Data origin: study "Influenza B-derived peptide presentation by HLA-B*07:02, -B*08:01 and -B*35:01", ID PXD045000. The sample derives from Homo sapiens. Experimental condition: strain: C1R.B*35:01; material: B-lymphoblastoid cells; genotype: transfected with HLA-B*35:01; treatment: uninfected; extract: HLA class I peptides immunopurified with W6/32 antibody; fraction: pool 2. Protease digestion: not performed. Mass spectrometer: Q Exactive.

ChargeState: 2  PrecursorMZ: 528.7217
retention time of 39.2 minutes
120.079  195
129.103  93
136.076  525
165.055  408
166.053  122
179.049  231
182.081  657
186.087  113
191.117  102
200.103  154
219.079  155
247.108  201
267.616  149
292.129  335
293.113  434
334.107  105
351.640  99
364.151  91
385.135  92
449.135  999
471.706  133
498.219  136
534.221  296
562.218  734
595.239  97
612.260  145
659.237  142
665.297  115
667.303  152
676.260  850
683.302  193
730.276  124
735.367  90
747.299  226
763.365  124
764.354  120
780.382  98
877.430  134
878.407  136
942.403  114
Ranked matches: {"M[Oxidation]ADDLNAQY": "99%"}
Formula: C43H65N11O18S | Share of listed intensity explained: 69% | Bond coverage: 7 of 8 | Source protein: Bcl-2-binding component 3, isoforms 1/2 (BBC3, Q9BXH1) | Precursor neutral mass: 1055.429 Da
Fragment assignments: 182.081 -> y(1), 219.079 -> b(2), 334.107 -> b(3), 449.135 -> b(4), 562.218 -> b(5), 676.260 -> b(6), 747.299 -> b(7), 292.129 -> y(2)-18, 293.113 -> y(2)-17, 364.151 -> y(3)-17, 385.135 -> b(4)-64, 498.219 -> b(5)-64, 612.260 -> b(6)-64, 659.237 -> b(6)-17, 683.302 -> b(7)-64, 730.276 -> b(7)-17, 534.221 -> a(5), 186.087 -> internal NA, 200.103 -> internal AQ, 136.076 -> immonium Y